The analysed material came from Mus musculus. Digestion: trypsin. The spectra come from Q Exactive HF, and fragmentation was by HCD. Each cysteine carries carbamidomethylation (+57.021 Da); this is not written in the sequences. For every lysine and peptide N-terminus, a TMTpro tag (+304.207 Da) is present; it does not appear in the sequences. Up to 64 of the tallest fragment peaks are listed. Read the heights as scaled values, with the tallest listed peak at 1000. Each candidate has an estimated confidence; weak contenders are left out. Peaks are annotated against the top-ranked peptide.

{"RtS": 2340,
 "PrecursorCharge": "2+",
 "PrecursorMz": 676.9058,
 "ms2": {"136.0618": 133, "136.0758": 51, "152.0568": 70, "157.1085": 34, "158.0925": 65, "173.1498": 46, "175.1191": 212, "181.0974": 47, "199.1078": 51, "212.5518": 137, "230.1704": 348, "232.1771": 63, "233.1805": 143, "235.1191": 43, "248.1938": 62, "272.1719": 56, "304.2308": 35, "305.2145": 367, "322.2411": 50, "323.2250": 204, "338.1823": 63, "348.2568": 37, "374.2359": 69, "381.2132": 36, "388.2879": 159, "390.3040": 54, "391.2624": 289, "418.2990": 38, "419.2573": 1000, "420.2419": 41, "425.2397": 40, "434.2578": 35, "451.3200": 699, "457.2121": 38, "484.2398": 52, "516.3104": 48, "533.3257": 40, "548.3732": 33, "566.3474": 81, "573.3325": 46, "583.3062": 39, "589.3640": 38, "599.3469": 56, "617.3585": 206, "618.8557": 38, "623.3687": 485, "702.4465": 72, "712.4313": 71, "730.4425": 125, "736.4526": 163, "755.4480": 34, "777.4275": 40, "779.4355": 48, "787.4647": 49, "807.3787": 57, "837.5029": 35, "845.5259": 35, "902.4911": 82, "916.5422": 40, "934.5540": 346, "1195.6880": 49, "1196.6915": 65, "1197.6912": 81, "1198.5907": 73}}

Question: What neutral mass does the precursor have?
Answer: A neutral mass of 1351.797 Da follows from (m/z − 1.00728) × 2.

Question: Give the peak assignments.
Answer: 451.3200 (y1); 566.3474 (y2); 623.3687 (y3); 736.4526 (y4); 837.5029 (y5); 934.5540 (y6); 419.2573 (b1); 516.3104 (b2); 617.3585 (b3); 730.4425 (b4); 787.4647 (b5); 902.4911 (b6); 916.5422 (y6-H2O); 599.3469 (b3-H2O); 712.4313 (b4-H2O); 391.2624 (a1); 589.3640 (a3); 702.4465 (a4); 181.0974 (internal PT-H2O); 199.1078 (internal PT); 484.2398 (internal PTIGD); 305.2145 (tag ion)

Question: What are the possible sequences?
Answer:
#1 NPTIGDK [99%]

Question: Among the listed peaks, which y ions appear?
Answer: y1, y2, y3, y4, y5 and y6.

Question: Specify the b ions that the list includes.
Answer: b1, b2, b3, b4, b5 and b6.

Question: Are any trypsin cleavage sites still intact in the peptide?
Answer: No site was missed.

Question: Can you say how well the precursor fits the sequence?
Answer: theoretical_mz=676.9051; error=+1.0 ppm.